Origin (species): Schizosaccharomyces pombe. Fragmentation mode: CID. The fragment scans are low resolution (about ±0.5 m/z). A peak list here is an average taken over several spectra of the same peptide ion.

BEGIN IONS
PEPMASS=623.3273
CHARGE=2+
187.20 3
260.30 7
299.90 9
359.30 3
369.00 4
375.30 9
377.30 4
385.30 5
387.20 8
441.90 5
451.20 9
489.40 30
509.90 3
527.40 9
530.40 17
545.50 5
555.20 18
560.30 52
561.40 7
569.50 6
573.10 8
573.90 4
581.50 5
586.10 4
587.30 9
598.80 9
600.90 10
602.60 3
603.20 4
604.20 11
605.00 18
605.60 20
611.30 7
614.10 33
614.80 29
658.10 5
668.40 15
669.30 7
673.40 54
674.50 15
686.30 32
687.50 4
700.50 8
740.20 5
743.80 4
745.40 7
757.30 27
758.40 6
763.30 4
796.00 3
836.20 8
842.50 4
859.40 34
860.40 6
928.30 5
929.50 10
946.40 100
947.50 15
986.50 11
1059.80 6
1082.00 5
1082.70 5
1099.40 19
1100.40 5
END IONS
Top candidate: DAISWLANDLK
Probability correct: 99%
PTMs: none; Molecular formula: C56H88N14O18; Theoretical neutral mass: 1244.6401 Da; Matched intensity: 70%; Bonds covered: 9 of 10; Taxon: Schizosaccharomyces pombe
What each peak is: b2 at 187.20, y2 at 260.30, b3 at 299.90, b4-18 at 369.00, y3 at 375.30, b4 at 387.20, y4 at 489.40, y9(2+) at 530.40, b5-18 at 555.20, y5 at 560.30, y5 iso1 at 561.40, b5 at 573.10, b5 iso1 at 573.90, prec-18(2+) at 614.10, b6-18 at 668.40, b6-18 iso1 at 669.30, y6 at 673.40, y6 iso1 at 674.50, b6 at 686.30, b7 at 757.30, b7 iso1 at 758.40, y7-17 at 842.50, y7 at 859.40, y7 iso1 at 860.40, y8-18 at 928.30, y8-17 at 929.50, y8 at 946.40, y8 iso1 at 947.50, b9 at 986.50, b10 at 1099.40, b10 iso1 at 1100.40